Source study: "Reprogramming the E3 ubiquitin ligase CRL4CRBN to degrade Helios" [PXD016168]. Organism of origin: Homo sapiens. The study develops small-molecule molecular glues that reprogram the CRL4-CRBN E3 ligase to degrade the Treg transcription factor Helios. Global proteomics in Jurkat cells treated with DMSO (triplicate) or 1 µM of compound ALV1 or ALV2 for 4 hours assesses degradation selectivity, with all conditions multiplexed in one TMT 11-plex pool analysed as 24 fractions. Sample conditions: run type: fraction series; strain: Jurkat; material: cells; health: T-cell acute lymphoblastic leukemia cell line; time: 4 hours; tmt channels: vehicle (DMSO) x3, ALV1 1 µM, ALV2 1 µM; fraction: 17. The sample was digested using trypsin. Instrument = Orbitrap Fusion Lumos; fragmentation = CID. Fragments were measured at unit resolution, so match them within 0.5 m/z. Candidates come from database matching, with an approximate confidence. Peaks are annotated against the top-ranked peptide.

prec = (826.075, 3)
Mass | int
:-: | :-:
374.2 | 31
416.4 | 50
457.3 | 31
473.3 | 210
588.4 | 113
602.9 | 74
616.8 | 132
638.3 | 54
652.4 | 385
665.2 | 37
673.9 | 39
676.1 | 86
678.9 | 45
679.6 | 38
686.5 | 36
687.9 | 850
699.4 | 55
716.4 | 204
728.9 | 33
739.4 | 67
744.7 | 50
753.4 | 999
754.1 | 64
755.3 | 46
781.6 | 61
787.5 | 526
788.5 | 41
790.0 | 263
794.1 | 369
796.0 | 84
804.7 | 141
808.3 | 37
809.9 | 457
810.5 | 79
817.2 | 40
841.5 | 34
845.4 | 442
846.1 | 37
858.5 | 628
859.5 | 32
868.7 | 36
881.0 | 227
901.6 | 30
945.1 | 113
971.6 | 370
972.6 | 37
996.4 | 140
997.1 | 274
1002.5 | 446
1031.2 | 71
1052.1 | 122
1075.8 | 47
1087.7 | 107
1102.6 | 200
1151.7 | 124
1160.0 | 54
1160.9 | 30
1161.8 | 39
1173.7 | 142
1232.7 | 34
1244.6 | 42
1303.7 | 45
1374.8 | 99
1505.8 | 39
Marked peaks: 374.2 [y3], 416.4 [b2], 473.3 [y4], 588.4 [y5], 616.8 [b9++], 652.4 [b10++], 678.9 [b11-H2O++], 687.9 [b11++], 699.4 [y6-NH3], 716.4 [y6], 787.5 [y7], 788.5 [y7 isotope], 809.9 [b13++], 841.5 [y8-NH3], 845.4 [b14++], 858.5 [y8], 859.5 [y8 isotope], 881.0 [b15++], 945.1 [b16++], 971.6 [y9], 1002.5 [b17++], 1031.2 [y19++], 1052.1 [b18++], 1087.7 [b19++], 1102.6 [y10], 1151.7 [b20++], 1173.7 [y11], 1232.7 [b9], 1244.6 [y12], 1303.7 [b10], 1374.8 [b11], 1505.8 [b12]
Match: (+229.16)-ADRD(-18.01)ESSPYAAMLAAQDVAQR
Match confidence: tentative, 50%
Next best: (+229.16)-ADRDE(-18.01)SSPYAAMLAAQDVAQR, doubtful, 15%; (+229.16)-ADRDES(-18.01)SPYAAMLAAQDVAQR, doubtful, 15%; (+229.16)-AD(-18.01)RDESSPYAAMLAAQDVAQR, doubtful, 5%; anything else, doubtful, 15%
Species: Homo sapiens